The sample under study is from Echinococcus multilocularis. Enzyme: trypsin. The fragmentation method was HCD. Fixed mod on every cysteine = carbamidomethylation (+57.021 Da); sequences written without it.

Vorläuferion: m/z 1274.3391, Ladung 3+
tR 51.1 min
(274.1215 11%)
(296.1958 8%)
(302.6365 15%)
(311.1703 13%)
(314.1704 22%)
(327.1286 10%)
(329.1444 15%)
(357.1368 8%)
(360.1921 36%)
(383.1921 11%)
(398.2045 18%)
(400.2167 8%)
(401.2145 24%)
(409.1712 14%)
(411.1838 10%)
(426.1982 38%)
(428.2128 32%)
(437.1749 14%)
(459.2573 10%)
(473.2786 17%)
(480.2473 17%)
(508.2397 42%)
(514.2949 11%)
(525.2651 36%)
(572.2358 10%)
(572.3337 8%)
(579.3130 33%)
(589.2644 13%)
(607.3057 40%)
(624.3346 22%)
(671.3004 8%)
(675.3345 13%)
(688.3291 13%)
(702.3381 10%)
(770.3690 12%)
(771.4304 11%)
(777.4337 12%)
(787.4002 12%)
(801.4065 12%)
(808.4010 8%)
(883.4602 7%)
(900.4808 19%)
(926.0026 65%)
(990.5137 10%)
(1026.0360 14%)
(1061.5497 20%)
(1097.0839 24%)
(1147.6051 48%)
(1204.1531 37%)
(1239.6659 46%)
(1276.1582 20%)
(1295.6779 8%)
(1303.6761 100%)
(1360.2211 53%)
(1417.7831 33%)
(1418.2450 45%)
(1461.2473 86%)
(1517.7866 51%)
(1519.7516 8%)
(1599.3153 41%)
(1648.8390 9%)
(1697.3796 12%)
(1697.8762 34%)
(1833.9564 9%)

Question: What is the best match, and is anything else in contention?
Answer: {"VVDNPVYLSDLGAAITAAAEPAELQAVLEETRIPER": "firm"}

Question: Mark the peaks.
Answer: 311.1703 (internal-NPV), 314.1704 (b3), 327.1286 (internal-DNP), 329.1444 (internal-VDN), 360.1921 (internal-PVY), 400.2167 (a4), 401.2145 (y3), 411.1838 (b4-NH3), 426.1982 (internal-VDNP), 428.2128 (b4), 508.2397 (b5-NH3), 514.2949 (y4), 525.2651 (b5), 607.3057 (b6-NH3), 624.3346 (b6), 675.3345 (internal-PVYLSD), 770.3690 (b7-NH3), 777.4337 (y13²⁺), 787.4002 (b7), 883.4602 (b8-NH3), 900.4808 (b8), 926.0026 (y16²⁺), 990.5137 (y17²⁺), 1026.0360 (y18²⁺), 1061.5497 (y19²⁺), 1097.0839 (y20²⁺), 1147.6051 (y21²⁺), 1204.1531 (y22²⁺), 1239.6659 (y23²⁺), 1295.6779 (y11-NH3), 1303.6761 (y25²⁺), 1360.2211 (y26²⁺), 1461.2473 (y28²⁺), 1517.7866 (y29²⁺), 1599.3153 (y30²⁺), 1697.3796 (y32²⁺), 1697.8762 (y32²⁺ isotope), 1833.9564 (y16-NH3)

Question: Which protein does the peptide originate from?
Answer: Lon protease homolog, mitochondrial (EmuJ_000324100, A0A068Y1B0), residues 346 to 381.

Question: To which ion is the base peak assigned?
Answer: m/z 1303.6761 is labelled y25²⁺, which refers to the last 25 residues (GAAITAAAEPAELQAVLEETRIPER), charge 2+.

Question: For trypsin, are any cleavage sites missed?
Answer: 1, after R32.